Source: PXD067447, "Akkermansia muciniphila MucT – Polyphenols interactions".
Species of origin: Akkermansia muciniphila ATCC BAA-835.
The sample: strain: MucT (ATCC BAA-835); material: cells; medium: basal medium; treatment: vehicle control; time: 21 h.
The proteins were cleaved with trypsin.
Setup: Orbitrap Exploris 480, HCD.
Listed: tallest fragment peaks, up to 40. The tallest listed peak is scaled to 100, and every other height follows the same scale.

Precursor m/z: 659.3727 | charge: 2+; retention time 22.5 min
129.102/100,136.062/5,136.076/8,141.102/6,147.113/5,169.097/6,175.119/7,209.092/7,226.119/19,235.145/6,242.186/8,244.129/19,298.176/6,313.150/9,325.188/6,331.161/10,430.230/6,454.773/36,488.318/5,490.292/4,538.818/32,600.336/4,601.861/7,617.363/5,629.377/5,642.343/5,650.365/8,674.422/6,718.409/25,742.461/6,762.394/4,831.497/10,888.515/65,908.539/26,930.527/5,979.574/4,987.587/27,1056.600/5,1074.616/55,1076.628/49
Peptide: DKSVGITETVLR (99%)
Theoretical neutral mass: 1316.7300 Da
Error: +0.7 ppm
Intensity explained: 45%
Bond coverage: 9 of 11
From protein: RNA methyltransferase, TrmH family, group 3 (Amuc_1080, B2UR21)
Taxon: Akkermansia muciniphila
Neutral mass: 1316.731 Da
What each peak is: 175.119 y1+, 226.119 b2-H2O+, 244.129 b2+, 313.150 b3-H2O+, 331.161 b3+, 430.230 b4+, 488.318 y4+, 600.336 b6+, 601.861 y11++, 617.363 y5+, 650.365 p-H2O++, 718.409 y6+, 831.497 y7+, 888.515 y8+, 987.587 y9+, 1056.600 y10-H2O+, 1074.616 y10+